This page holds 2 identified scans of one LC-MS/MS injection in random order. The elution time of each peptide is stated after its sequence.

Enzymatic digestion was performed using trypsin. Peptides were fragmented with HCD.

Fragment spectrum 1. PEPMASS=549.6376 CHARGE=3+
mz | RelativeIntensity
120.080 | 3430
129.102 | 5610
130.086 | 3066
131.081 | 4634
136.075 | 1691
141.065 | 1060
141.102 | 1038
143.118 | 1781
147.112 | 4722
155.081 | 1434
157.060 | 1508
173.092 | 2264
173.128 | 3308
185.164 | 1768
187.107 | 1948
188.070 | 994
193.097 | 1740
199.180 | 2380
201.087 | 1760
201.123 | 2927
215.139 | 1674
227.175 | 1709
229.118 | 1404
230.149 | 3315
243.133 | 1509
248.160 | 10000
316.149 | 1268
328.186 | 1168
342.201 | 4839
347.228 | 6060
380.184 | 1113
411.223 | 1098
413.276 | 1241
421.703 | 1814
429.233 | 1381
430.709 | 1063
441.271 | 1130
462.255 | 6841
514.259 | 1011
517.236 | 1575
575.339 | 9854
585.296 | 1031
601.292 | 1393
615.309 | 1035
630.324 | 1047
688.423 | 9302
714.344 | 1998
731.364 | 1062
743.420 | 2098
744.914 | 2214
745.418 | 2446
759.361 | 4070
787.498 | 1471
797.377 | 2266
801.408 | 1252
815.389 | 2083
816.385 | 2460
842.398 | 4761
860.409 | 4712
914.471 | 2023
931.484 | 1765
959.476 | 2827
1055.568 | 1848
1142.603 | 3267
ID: [Carbamidomethyl]-TSDRLETVILDVTK - probable, 85%; anything else - unlikely, 15%
Explained peaks:
129.102 → y1-H2O
130.086 → y1-NH3
131.081 → a1
147.112 → y1
173.128 → internal TV-CO
199.180 → internal IL-CO
201.123 → internal TV
215.139 → internal LE-CO
227.175 → internal IL
229.118 → internal LD
230.149 → y2-H2O
243.133 → internal LE
248.160 → y2
316.149 → internal DVT
328.186 → internal LDV
342.201 → internal ILD
347.228 → y3
380.184 → b6^2
421.703 → b7-H2O^2
429.233 → internal LDVT
430.709 → b7^2
441.271 → internal VILD
462.255 → y4
514.259 → internal DRLE
517.236 → b4
575.339 → y5
630.324 → b5
688.423 → y6
731.364 → a6
744.914 → y13^2
745.418 → y13^2 M+1
759.361 → b6
787.498 → y7
842.398 → b7-H2O
860.409 → b7
931.484 → a8
959.476 → b8
RT: 44.4 min

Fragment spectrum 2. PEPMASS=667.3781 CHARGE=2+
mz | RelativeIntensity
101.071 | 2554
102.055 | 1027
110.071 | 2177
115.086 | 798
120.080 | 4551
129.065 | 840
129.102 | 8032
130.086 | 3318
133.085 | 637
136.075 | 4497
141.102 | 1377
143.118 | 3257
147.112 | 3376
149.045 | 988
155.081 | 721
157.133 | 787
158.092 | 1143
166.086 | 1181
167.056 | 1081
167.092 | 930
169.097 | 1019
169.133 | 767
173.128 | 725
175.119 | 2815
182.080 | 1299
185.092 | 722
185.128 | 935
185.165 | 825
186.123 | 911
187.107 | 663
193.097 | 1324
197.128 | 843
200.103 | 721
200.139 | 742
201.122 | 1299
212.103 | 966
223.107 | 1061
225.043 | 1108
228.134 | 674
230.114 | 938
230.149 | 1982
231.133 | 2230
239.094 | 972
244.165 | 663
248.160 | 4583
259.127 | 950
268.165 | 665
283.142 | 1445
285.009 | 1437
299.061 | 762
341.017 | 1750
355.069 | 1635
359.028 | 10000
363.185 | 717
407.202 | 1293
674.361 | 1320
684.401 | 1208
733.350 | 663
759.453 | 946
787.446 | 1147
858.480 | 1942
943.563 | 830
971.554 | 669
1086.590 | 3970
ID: SYRPVAIALDTK - confident, 99%
Explained peaks:
129.102 → y1-H2O
130.086 → y1-NH3
136.075 → imm. Y
147.112 → y1
223.107 → a2
230.149 → y2-H2O
231.133 → y2-NH3
248.160 → y2
268.165 → internal PVA
363.185 → y3
407.202 → b3
674.361 → b6
759.453 → a7
787.446 → b7
858.480 → b8
943.563 → a9
971.554 → b9
1086.590 → b10
RT: 32.6 min